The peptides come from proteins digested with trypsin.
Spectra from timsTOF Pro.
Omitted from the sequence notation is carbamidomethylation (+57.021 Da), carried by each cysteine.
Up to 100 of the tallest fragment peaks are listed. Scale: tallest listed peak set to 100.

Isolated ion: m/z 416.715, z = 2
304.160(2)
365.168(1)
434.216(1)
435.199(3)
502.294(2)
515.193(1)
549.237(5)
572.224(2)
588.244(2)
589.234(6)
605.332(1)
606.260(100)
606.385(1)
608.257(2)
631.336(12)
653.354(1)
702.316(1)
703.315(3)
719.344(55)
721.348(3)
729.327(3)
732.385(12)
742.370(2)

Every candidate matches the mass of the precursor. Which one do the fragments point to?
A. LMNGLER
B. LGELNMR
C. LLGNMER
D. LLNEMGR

C, i.e. LLGNMER. Count of matched b and y ions: 2 for A, 1 for B, 5 for C and 2 for D.

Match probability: 0.99
Peak assignments:
| m/z | ion |
|---|---|
| 606.260 | y5 |
| 719.344 | y6 |
| 589.234 | y5-17 |
| 549.237 | y4 |
| 435.199 | y3 |
| 304.160 | y2 |
| 588.244 | y5-18 |
| 702.316 | y6-17 |